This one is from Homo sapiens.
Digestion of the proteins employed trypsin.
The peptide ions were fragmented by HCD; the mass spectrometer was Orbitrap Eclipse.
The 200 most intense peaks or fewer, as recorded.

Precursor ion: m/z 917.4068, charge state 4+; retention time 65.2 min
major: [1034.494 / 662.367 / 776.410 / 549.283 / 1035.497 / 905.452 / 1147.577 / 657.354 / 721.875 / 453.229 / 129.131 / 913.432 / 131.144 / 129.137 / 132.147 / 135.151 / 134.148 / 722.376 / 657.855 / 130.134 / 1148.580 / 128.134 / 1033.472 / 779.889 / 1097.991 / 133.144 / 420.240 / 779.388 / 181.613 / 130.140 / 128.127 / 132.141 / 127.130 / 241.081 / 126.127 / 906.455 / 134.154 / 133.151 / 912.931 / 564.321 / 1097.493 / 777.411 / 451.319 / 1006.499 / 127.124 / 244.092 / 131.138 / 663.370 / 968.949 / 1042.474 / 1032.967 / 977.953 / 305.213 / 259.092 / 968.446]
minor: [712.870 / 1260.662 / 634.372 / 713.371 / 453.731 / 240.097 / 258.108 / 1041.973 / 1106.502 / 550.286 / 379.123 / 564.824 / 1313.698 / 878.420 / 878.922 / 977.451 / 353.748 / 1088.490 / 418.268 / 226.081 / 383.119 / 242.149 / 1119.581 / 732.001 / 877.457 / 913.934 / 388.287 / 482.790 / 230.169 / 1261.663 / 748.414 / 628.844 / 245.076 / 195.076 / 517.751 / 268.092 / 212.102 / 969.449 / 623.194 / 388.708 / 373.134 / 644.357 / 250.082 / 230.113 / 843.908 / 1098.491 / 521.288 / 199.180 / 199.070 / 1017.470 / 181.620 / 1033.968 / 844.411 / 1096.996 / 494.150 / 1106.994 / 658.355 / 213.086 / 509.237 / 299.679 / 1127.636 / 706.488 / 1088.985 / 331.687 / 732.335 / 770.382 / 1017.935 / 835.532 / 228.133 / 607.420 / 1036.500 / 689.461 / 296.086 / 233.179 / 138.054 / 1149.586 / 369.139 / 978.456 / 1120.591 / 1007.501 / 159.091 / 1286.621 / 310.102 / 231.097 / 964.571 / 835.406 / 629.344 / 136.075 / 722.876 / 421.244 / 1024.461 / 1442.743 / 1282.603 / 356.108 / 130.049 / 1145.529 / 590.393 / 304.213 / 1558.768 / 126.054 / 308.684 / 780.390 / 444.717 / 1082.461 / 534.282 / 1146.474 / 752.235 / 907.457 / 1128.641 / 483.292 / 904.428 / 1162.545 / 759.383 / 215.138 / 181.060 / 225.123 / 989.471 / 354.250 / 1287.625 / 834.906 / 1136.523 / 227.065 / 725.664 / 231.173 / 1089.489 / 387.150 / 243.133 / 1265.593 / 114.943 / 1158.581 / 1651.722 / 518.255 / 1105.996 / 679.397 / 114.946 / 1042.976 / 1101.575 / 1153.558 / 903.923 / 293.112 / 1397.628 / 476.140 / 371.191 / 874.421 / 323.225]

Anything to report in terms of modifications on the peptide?
Yes. Modification list: a TMTpro tag on the N-terminus, phosphorylation on S12, phosphorylation on S13 and a TMTpro tag on K24.

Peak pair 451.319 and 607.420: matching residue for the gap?
A gap of 156.101 fits arginine (R), residue mass 156.101.

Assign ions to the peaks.
451.319 → y1
607.420 → y2
304.213 → y2^2
706.488 → y3
353.748 → y3^2
835.532 → y4
418.268 → y4^2
964.571 → y5
482.790 → y5^2
1127.636 → y6
564.321 → y6^2
628.844 → y7^2
1313.698 → y8
657.354 → y8^2
1442.743 → y9
721.875 → y9^2
779.388 → y10^2
843.908 → y11^2
420.240 → b1
549.283 → b2
662.367 → b3
776.410 → b4
905.452 → b5
1034.494 → b6
1147.577 → b7
1260.662 → b8
590.393 → y2-NH3
689.461 → y3-NH3
712.870 → y9-H2O^2
770.382 → y10-H2O^2
834.906 → y11-H2O^2
878.420 → y12-H3PO4^2
644.357 → b3-H2O
759.383 → b4-NH3
1017.470 → b6-NH3
521.288 → a2
634.372 → a3
748.414 → a4
877.457 → a5
1006.499 → a6
1119.581 → a7
215.138 → internal EL-CO
225.123 → internal EL-H2O
226.081 → internal NE-H2O
227.065 → internal ED-H2O
228.133 → internal LN
230.113 → internal QE-CO
231.097 → internal EE-CO
240.097 → internal QE-H2O
241.081 → internal EE-H2O
242.149 → internal IQ
243.133 → internal EL
244.092 → internal NE
245.076 → internal ED
258.108 → internal QE
259.092 → internal EE
293.112 → internal EY
369.139 → internal QEE-H2O
371.191 → internal IQE
373.134 → internal NEE
387.150 → internal QEE
136.075 → imm(Y)
305.213 → intact tag
126.127 → tag reporter
127.124 → tag reporter
127.130 → tag reporter
128.127 → tag reporter
128.134 → tag reporter
129.131 → tag reporter
129.137 → tag reporter
130.134 → tag reporter
130.140 → tag reporter
131.138 → tag reporter
131.144 → tag reporter
132.141 → tag reporter
132.147 → tag reporter
133.144 → tag reporter
133.151 → tag reporter
134.148 → tag reporter
134.154 → tag reporter
135.151 → tag reporter
354.250 → y3^2 isotope
421.244 → b1 isotope
483.292 → y5^2 isotope
550.286 → b2 isotope
564.824 → y6^2 isotope
629.344 → y7^2 isotope
657.855 → y8^2 isotope
658.355 → y8^2 2nd isotope
663.370 → b3 isotope
713.371 → y9-H2O^2 isotope
722.376 → y9^2 isotope
722.876 → y9^2 2nd isotope
777.411 → b4 isotope
779.889 → y10^2 isotope
780.390 → y10^2 2nd isotope
835.406 → y11-H2O^2 isotope
844.411 → y11^2 isotope
878.922 → y12-H3PO4^2 isotope
906.455 → b5 isotope
907.457 → b5 2nd isotope
1007.501 → a6 isotope
1035.497 → b6 isotope
1036.500 → b6 2nd isotope
1120.591 → a7 isotope
1128.641 → y6 isotope
1148.580 → b7 isotope
1149.586 → b7 2nd isotope
1261.663 → b8 isotope

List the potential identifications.
(tmtpro)-DELNEELIQEES(ph)S(ph)EDEGEYEEVRK(tmtpro), probability 99%

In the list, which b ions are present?
b1, b2, b3, b4, b5, b6, b7 and b8.

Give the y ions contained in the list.
y1, y2, y3, y4, y5, y6, y7, y8, y9, y10 and y11.